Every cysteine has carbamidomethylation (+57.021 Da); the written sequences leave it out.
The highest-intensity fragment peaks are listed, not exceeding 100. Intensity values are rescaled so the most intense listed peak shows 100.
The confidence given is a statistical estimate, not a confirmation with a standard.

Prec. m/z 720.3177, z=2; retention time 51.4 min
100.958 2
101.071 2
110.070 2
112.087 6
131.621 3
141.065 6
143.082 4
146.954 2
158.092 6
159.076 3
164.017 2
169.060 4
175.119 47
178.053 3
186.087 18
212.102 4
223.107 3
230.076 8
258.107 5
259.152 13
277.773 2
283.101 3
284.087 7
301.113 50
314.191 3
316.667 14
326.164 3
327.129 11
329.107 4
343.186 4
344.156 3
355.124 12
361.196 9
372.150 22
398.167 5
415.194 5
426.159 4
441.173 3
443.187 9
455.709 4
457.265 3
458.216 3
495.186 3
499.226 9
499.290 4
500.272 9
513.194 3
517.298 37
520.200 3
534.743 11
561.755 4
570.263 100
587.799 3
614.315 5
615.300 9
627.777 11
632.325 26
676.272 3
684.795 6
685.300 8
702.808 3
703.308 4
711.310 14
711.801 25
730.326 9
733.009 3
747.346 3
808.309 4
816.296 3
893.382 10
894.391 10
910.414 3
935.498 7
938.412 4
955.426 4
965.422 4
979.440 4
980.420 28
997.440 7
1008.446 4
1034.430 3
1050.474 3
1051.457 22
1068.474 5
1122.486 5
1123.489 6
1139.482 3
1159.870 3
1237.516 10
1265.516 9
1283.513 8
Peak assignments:
ion	m/z
y1 +R	175.119
y3 +WR	517.298
y4 +D	632.325
y5 +D	747.346
y6 +Y	910.414
y6 2+	455.709
y7 +S	997.440
y7 2+	499.226
y8 +A	1068.474
y8 2+	534.743
y9 2+ +A	570.263
y10 2+ +D	627.777
y11 2+ +N	684.795
b2 +AN	186.087
b3 +D	301.113
b4 +A	372.150
b5 +A	443.187
b8 +SYD	808.309
b11 +DWR	1265.516
y2-NH3	314.191
y3-H2O	499.290
y3-NH3	500.272
y4-H2O	614.315
y4-NH3	615.300
y5-NH3	730.326
y6-NH3	893.382
y7-H2O	979.440
y7-NH3	980.420
y8-H2O	1050.474
y8-NH3	1051.457
y9-NH3	1122.486
y9-NH3 2+	561.755
y10-NH3	1237.516
b2-NH3	169.060
b3-H2O	283.101
b3-NH3	284.087
b4-NH3	355.124
b5-NH3	426.159
b6-NH3	513.194
a2	158.092
a4	344.156
a5	415.194
prec-H2O 2+	711.310
prec-NH3 2+	711.801
int(AS-H2O)	141.065
int(AA)	143.082
int(AS)	159.076
int(ND)	230.076
int(DAA)	258.107
int(WR)	343.186
int(DWR)	458.216
immonium R-NH3	112.087
y11 2+ 13C	685.300
y6-NH3 13C	894.391
y9-NH3 13C	1123.489
ID: ANDAASYDDWRR, 99%
Mods: none; Monoisotopic mass: 1438.6226 Da; Precursor mass error: -1.2 ppm; Explained intensity: 81%; Bond coverage: 10 of 11; Neutral mass: 1438.621 Da; Residues whose order the peaks leave open: W10-R11

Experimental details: Recorded for this sample: organism: bacterioplankton community (unclassified bacteria); material: seawater, 0.2-3 µm filter fraction (free-living bacteria); setting: coastal North Sea, 1 m depth, spring phytoplankton bloom; time: sampling day 7; time of day: 9 pm (late); fraction: gel slice 20. enzyme=trypsin. The measurements used Q Exactive as the mass spectrometer and HCD for fragmentation.